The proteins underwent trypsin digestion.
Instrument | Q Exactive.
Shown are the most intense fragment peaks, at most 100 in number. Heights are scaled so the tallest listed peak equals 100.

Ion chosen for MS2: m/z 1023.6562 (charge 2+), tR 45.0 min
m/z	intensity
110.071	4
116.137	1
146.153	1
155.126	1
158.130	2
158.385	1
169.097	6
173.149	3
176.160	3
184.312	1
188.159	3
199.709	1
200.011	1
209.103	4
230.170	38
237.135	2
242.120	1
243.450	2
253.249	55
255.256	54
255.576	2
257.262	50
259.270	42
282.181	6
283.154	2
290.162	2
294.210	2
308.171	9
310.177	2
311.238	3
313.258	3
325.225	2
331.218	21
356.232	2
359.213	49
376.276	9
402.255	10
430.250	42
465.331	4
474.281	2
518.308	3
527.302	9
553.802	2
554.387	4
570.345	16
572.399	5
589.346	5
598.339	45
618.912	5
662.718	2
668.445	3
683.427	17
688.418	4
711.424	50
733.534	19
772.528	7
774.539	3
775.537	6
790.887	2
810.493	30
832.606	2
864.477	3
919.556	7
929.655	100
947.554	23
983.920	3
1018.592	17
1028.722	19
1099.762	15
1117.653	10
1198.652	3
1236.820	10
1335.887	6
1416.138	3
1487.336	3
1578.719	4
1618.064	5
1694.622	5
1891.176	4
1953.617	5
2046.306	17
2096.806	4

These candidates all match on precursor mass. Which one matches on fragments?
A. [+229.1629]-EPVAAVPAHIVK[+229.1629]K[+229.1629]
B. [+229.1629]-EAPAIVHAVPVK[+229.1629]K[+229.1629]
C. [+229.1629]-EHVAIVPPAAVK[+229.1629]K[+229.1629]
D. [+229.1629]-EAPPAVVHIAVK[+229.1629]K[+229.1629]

Answer: B
Totals of matched b and y ions: 4 for A, 20 for B, 4 for C and 6 for D.

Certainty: high, 99%
Peak identities: 929.655 -> y4 | 711.424 -> b5 | 359.213 -> b1 | 598.339 -> b4 | 430.250 -> b2 | 230.170 -> whole tag | 810.493 -> b6 | 947.554 -> b7 | 331.218 -> a1 | 1028.722 -> y5 | 733.534 -> y2 | 683.427 -> a5 | 1018.592 -> b8 | 2046.306 -> prec | 570.345 -> a4 | 1099.762 -> y6 | 1117.653 -> b9 | 402.255 -> a2 | 1236.820 -> y7 | 376.276 -> y1 | 308.171 -> internal-VHA | 527.302 -> b3 | 919.556 -> a7 | 282.181 -> internal-PAI | 1335.887 -> y8 | 169.097 -> internal-AP | 589.346 -> internal-PAIVHA | 618.912 -> y7 2+ | 209.103 -> internal-HA | 110.071 -> immonium H | 554.387 -> internal-PVK[+229.1629] | 668.445 -> y8 2+ | 518.308 -> internal-PAIVH | 237.135 -> internal-VH | 832.606 -> y3 | 474.281 -> b7 2+